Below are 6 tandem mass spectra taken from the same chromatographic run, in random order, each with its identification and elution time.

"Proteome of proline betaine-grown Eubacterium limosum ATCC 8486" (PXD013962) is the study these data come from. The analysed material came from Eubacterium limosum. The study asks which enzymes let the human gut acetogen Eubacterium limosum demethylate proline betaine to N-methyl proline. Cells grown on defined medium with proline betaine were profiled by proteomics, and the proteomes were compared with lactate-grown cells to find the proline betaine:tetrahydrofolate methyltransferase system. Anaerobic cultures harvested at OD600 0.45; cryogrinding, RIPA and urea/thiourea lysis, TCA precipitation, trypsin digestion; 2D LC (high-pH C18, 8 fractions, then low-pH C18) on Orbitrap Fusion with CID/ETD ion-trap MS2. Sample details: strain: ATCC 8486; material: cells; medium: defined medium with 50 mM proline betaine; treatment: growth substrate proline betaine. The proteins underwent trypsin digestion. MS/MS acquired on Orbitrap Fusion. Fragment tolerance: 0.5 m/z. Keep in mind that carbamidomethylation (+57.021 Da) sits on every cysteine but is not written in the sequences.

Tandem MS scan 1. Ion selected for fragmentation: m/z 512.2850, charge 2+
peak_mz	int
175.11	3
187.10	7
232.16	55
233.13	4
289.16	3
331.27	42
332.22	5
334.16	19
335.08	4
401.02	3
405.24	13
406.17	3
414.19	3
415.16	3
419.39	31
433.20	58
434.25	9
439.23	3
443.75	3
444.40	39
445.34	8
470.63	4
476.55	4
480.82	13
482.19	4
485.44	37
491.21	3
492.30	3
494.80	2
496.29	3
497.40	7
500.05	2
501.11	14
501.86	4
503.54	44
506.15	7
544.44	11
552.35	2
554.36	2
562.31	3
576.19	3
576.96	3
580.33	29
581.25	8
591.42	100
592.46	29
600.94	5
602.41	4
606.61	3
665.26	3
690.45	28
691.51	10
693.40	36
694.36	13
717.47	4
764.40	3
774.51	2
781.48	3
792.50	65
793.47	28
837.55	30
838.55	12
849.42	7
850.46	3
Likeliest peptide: GEFVFLVGR
Match probability: 0.99
Peak identities: y5 591.42; b7 792.50; b4 433.20; y2 232.16; prec-18^2 503.54; y3 331.27; y4 444.40; b6 693.40; y7^2 419.39; y7 837.55; b5 580.33; y5 M+1 592.46; y6 690.45; b7 M+1 793.47; b3 334.16; b6 M+1 694.36; a4 405.24; y7 M+1 838.55; y6 M+1 691.51; b4 M+1 434.25; y4 M+1 445.34; b5 M+1 581.25; b2 187.10; b8 849.42; b4-18 415.16; b5-18 562.31; b8 M+1 850.46; y1 175.11; b7-18 774.51; a5 552.35
Eluted at 31.9 min

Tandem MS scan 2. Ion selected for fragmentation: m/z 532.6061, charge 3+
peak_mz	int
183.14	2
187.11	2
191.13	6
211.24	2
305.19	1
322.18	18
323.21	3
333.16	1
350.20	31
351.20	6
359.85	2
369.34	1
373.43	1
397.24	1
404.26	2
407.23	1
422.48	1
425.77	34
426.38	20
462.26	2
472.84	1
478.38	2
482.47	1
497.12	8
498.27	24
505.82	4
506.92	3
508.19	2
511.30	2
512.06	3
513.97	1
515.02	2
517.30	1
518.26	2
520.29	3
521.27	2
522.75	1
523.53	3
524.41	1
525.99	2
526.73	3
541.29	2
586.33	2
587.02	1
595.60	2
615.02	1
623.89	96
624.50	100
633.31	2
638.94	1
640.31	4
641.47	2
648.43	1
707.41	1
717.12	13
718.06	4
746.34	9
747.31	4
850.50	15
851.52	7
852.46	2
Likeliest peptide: YWGEPIPIVHCPK
Match probability: 0.99
Peak identities: y11^2 623.89; y7^2 425.77; b2 350.20; a2 or y8^3 322.18; y7 850.50; y12^2 717.12; b6 746.34; y7 M+1 851.52; b2 M+1 351.20; b6 M+1 747.31; y5 640.31; prec-18^3 526.73; a4 508.19; b5 633.31; y4 541.29; y10^2 595.60; y5 M+1 641.47
Eluted at 27.7 min

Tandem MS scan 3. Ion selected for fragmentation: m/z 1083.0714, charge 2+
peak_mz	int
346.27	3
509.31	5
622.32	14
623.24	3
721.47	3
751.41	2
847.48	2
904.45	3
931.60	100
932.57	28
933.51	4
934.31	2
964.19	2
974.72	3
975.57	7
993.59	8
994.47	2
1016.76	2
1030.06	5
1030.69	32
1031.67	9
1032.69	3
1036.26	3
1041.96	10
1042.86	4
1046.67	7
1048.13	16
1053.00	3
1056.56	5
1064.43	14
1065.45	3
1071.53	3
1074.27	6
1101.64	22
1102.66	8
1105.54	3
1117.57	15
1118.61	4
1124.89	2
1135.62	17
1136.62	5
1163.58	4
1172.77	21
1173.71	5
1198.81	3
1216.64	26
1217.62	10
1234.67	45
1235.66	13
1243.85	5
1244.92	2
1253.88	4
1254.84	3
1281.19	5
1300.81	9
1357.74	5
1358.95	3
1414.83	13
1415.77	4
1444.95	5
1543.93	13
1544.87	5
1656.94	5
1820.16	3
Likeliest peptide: YLMTLEGGGAAAVPLVLYGNR
Match probability: 0.99
Peak identities: y8 931.60; b13 1234.67; y9 1030.69; y8 M+1 932.57; b13-18 1216.64; y10 1101.64; y11 1172.77; b12 1135.62; b12-18 1117.57; b11 1064.43; y5 or b5 622.32; b13 M+1 1235.66; y15 1414.83; y16 1543.93; b13-18 M+1 1217.62; y9 M+1 1031.67; y13 1300.81; y10 M+1 1102.66; b10 993.59; b10-18 975.57; b11-18 1046.67; prec-18^2 1074.27; y12 1243.85; y11 M+1 1173.71; y16 M+1 1544.87; b15 1444.95; y14 1357.74; b12 M+1 1136.62; y15 M+1 1415.77; y6 721.47; b18 1820.16; b9-18 904.45; b11 M+1 1065.45; y3 346.27; b8-18 847.48; b6 751.41; b10 M+1 994.47; y12 M+1 1244.92
Eluted at 36.5 min

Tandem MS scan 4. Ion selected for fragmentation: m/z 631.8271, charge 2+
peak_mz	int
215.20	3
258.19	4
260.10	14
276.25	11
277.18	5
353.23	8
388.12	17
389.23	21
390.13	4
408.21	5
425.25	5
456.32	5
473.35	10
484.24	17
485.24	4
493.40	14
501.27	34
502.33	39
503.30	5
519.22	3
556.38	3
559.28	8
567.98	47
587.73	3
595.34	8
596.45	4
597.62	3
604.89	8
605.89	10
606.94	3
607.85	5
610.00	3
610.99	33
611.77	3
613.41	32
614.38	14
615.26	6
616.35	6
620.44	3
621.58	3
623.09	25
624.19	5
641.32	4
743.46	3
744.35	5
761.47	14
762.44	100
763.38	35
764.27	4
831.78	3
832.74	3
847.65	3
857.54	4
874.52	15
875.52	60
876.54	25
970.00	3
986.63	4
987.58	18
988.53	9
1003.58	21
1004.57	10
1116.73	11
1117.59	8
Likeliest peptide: AGMQIMELLEK
Match probability: 0.99
Peak identities: y6 762.44; y7 875.52; y9^2 567.98; y4 502.33; y6 M+1 763.38; b5 501.27; y7 M+1 876.54; prec-18^2 623.09; y8 1003.58; y3 389.23; b9 987.58; b4 388.12; b5-17 484.24; b8 874.52; b3 260.10; y8-18^2 493.40; b7 761.47; y2 276.25; y8 M+1 1004.57; b9 M+1 988.53; y4 M+1 503.30; y2-18 258.19; y8-17 986.63; y3 M+1 390.13; b7-18 743.46
Eluted at 34.1 min

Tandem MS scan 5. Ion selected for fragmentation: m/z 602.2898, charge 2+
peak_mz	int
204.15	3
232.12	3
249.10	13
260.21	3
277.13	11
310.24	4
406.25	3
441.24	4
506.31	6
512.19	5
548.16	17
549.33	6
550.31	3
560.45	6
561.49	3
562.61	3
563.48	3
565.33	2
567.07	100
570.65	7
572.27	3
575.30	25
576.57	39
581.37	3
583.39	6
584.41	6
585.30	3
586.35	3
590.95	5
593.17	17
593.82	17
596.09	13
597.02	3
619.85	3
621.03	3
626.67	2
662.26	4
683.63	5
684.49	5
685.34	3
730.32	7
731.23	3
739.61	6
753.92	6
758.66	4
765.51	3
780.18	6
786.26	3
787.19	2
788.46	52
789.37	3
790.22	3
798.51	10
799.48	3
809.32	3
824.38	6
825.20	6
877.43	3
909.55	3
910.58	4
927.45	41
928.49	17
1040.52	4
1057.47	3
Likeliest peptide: YLENTAAMYK
Match probability: 0.99
Peak identities: y8 927.45; y8 M+1 928.49; prec-18^2 593.17; a2 249.10; b2 277.13; y7 798.51; y5 583.39; y3 441.24; y2 310.24; y7 M+1 799.48; y8-18 909.55; b3 406.25; b9 1057.47; b8-17 877.43
Eluted at 23.1 min

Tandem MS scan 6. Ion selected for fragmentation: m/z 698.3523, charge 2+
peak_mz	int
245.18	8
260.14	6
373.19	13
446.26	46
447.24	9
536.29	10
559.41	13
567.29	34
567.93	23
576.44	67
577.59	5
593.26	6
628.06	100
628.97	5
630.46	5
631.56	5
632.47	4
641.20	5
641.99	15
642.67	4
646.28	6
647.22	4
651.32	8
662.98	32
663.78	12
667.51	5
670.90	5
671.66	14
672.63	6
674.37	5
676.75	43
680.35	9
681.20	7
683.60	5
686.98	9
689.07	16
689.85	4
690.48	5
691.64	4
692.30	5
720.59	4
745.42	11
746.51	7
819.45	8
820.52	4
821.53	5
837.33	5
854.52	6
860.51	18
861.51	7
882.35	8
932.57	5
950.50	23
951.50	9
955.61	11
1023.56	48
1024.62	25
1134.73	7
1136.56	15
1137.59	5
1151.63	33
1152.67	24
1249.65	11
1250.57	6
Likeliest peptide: LMQYDDAIWIK
Match probability: 0.99
Peak identities: y9^2 576.44; y8 1023.56; y3 446.26; y9-18^2 567.29; y9 1151.63; y8 M+1 1024.62; y9 M+1 1152.67; b8 950.50; y7 860.51; y10^2 641.99; b9 1136.56; b3 373.19; y4 559.41; y6 745.42; b10 1249.65; b4 536.29; y3 M+1 447.24; b8 M+1 951.50; b7-18 819.45; b2 245.18; b5 651.32; y7 M+1 861.51; b10 M+1 1250.57; y2 260.14; b7 837.33; b8-18 932.57; b9 M+1 1137.59; y5 630.46; b7-18 M+1 820.52
Eluted at 31.9 min